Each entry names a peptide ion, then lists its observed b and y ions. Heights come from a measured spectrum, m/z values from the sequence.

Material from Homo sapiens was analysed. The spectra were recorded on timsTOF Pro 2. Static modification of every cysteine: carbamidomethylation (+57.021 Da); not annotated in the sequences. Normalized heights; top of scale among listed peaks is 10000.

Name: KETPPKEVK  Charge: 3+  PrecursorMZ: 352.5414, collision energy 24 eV
246.181|1564 <y2>,258.145|1426 <b2>,300.689|1448 <y5^2+>,341.200|1149 <b6^2+>,349.216|1724 <y6^2+>,359.193|3816 <b3>,375.224|3633 <y3>,399.740|2690 <y7^2+>,405.721|2644 <b7^2+>,455.256|1379 <b8^2+>,
456.245|1954 <b4>,503.319|6895 <y4>,553.298|2391 <b5>,600.372|10000 <y5>,681.393|851 <b6>,697.424|9634 <y6>,798.472|506 <y7>,810.436|828 <b7>

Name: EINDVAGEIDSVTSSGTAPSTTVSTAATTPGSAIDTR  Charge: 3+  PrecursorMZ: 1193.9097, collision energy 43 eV
391.194|2839 <y3>,504.278|4629 <y4>,571.272|3271 <b5>,575.315|2715 <y5>,631.323|3518 <y13^2+>,642.309|3025 <b6>,674.839|6113 <y14^2+>,699.331|4443 <b7>,816.421|9136 <y8>,828.373|2593 <b8>,
917.463|6357 <y19^2+>,917.469|10000 <y9>,941.457|1357 <b9>,952.982|2839 <y20^2+>,1018.516|3765 <y10>,1056.484|2407 <b10>,1075.532|4814 <y23^2+>,1089.553|741 <y11>,1143.516|1666 <b11>,1160.591|3579 <y12>,
1242.585|5430 <b12>,1261.638|2346 <y13>,1343.633|1543 <b13>,1348.670|3333 <y14>,1441.199|3457 <y30^2+>,1517.697|1357 <b15>,1548.786|3950 <y16>,1675.766|2469 <b17>

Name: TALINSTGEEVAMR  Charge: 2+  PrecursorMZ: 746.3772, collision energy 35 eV
286.176|5215 <b3>,306.159|1254 <y2>,377.197|2607 <y3>,399.260|2120 <b4>,476.265|2686 <y4>,513.303|932 <b5>,600.335|1898 <b6>,605.308|1132 <y5>,701.383|766 <b7>,734.350|1321 <y6>,
758.404|533 <b8>,791.372|6948 <y7>,887.447|633 <b9>,892.419|4341 <y8>,979.451|5459 <y9>,1016.490|388 <b10>,1093.494|10000 <y10>,1115.558|300 <b11>,1186.595|277 <b12>,1206.578|2620 <y11>,
1319.662|366 <y12>